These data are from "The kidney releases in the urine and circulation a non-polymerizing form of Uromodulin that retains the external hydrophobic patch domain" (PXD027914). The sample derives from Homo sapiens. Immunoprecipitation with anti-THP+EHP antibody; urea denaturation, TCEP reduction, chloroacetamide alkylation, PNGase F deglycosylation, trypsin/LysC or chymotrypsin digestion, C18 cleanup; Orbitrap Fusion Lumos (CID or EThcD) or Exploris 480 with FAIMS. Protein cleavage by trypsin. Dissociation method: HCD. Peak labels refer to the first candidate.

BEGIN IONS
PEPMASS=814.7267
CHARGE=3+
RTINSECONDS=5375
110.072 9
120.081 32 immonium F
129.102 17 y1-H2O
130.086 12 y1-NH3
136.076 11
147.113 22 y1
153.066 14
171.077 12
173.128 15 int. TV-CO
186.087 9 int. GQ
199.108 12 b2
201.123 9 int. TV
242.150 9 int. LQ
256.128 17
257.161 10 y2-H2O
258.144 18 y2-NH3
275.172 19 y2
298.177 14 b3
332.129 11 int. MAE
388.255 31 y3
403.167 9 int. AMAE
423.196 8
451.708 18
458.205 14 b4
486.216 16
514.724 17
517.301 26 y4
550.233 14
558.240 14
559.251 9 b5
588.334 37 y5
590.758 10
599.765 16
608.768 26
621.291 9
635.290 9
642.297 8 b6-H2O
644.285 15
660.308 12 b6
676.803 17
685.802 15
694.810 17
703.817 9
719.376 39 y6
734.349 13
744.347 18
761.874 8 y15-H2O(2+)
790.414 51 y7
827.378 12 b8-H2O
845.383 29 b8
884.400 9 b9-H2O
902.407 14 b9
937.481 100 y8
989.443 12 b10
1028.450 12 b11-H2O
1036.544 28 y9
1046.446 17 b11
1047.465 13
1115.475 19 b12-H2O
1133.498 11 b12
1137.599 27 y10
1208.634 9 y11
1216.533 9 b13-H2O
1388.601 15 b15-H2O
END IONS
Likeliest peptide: TPVC(cam)TTGQGSGSTATVFAMAELQK
Est. probability: 98%
Alternative assignments: none close
Modified residues: carbamidomethylation on C4; Molecular formula: C102H168N28O37S2; Precursor mass error: +0.7 ppm; Backbone bonds with an ion: 21 of 23; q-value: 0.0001; Protein: Multimerin-2 (MMRN2, Q9H8L6); Protein positions: 895-918; Protein's organism: Homo sapiens; Observed mass: 2441.158 Da; Order not fixed by the main ion series: T1-P2, G7-Q8